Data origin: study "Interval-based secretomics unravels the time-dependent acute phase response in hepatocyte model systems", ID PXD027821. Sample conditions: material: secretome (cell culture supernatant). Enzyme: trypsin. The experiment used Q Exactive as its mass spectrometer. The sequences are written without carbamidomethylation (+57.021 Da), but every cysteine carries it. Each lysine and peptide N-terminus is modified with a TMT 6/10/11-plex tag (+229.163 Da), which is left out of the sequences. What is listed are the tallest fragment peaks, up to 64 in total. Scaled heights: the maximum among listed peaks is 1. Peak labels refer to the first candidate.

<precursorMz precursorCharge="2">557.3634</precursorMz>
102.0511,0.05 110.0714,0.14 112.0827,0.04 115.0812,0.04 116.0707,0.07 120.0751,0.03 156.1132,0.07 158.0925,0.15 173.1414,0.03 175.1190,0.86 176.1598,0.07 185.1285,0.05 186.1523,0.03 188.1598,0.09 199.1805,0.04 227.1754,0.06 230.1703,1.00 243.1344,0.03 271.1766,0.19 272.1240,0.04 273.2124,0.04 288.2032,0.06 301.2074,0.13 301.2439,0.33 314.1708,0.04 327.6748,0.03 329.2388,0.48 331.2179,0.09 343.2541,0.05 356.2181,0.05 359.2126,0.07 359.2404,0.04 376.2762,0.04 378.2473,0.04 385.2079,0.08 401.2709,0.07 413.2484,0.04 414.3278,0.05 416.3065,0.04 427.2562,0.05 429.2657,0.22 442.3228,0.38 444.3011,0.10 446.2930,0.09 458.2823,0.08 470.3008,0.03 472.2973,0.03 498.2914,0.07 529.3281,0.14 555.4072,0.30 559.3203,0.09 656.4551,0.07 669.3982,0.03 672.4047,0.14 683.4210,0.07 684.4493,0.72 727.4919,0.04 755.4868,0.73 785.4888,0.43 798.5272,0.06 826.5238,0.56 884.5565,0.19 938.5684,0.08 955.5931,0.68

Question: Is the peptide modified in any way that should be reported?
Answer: No, there is none to report.

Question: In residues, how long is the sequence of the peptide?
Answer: 8 residues long.

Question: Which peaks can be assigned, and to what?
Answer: {"y1-NH3+": 158.0925, "y1+": 175.1190, "int AI": 185.1285, "int LL-CO": 199.1805, "int LL": 227.1754, "whole tag": 230.1703, "int LE": 243.1344, "y2-NH3+": 271.1766, "int EAA": 272.1240, "y2+": 288.2032, "a1+": 301.2439, "int LEA": 314.1708, "b1+": 329.2388, "int LLE": 356.2181, "y3+": 359.2404, "int LEAA": 385.2079, "y4-NH3+": 413.2484, "a2+": 414.3278, "int LLEA": 427.2562, "b2+": 442.3228, "b3+": 555.4072, "y5+": 559.3203, "a4+": 656.4551, "y6+": 672.4047, "b4+": 684.4493, "a5+": 727.4919, "b5+": 755.4868, "y7+": 785.4888, "a6+": 798.5272, "b6+": 826.5238}

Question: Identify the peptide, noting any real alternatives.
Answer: VLLEAAIR, probability 99%

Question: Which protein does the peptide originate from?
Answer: Cytoplasmic aconitate hydratase (ACO1, P21399), residues 41 to 48.

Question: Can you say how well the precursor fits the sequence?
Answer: Compared with the calculated m/z (557.3633), the error amounts to +0.2 ppm.

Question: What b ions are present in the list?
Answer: b1, b2, b3, b4, b5 and b6.